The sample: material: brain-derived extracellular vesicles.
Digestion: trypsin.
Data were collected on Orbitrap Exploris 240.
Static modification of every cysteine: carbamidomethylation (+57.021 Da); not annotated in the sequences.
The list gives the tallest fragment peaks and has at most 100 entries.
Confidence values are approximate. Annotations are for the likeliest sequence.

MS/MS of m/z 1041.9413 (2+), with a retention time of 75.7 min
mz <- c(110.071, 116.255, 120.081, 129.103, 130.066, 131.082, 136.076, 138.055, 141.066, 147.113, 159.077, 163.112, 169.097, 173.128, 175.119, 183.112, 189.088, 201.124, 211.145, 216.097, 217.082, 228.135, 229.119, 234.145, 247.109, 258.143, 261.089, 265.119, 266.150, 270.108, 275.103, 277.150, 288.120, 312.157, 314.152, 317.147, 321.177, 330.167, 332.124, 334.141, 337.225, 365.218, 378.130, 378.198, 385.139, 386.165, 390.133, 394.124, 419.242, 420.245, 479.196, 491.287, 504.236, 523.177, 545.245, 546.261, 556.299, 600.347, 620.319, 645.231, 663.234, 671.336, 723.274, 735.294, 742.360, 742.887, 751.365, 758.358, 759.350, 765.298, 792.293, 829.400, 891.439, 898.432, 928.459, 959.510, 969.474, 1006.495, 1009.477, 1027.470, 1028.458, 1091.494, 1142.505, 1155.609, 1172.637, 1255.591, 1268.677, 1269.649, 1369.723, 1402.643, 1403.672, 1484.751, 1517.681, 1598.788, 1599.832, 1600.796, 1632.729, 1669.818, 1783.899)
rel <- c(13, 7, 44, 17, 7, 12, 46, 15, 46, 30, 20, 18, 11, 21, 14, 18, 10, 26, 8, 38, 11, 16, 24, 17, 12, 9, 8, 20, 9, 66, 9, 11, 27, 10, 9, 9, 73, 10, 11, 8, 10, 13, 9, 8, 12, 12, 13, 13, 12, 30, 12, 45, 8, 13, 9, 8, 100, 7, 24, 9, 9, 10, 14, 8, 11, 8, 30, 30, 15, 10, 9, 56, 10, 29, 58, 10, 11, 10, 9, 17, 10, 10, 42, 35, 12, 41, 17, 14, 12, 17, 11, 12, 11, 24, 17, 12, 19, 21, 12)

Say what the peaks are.
y1 +K (147.113) | y2 +S (234.145) | y3 +S (321.177) | y4 +V (420.245) | y5 +A (491.287) | y6 +E (620.319) | y7 +M (751.365) | y8 +F (898.432) | y9 +E (1027.470) | y10 +D (1142.505) | y11 +L (1255.591) | y12 +F (1402.643) | y13 +D (1517.681) | y13^2 (759.350) | y14 +D (1632.729) | b2 +GT (159.077) | b3 +E (288.120) | y1-H2O (129.103) | y9-H2O (1009.477) | b2-H2O (141.066) | b3-H2O (270.108) | b6-H2O (663.234) | a2 (131.082) | int. AVS (258.143) | int. DDF (378.130) | int. YDD (394.124) | int. FMEA (479.196) | F immonium (120.081) | Y immonium (136.076)

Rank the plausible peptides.
- GTEYDDFLDEFMEAVSSK - 99%